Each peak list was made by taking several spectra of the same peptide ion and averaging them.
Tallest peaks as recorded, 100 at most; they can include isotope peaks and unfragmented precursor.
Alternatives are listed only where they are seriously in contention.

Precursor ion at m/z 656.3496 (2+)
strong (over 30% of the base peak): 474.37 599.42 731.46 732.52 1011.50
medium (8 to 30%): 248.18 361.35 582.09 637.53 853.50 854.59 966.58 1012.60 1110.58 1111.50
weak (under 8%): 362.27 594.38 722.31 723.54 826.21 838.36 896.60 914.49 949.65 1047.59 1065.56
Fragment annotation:
248.18 y2 +TK
361.35 y3 +I
474.37 y4 +I
731.46 y7 +GSI
1011.50 y9 +S[Phospho]L
1110.58 y10 +V
599.42 y11(2+) +S
838.36 b8
853.50 b9-H3PO4
966.58 b10-H3PO4
1047.59 b10-NH3
362.27 y3 isotope
732.52 y7 isotope
854.59 b9-H3PO4 isotope
1111.50 y10 isotope
Candidates:
#1 NSVS[Phospho]LGSIIITK (0.98)
Modifications: phosphorylation on S4
Formula: C54H99N14O21P
Intensity explained: 78%
Bonds covered: 7 of 11
Order taken from the database: S4-L5, G6-I8, T11-K12

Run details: The sample was prepared from Plasmodium falciparum. Fragmentation method: CID. The fragment scans are low resolution (about ±0.5 m/z).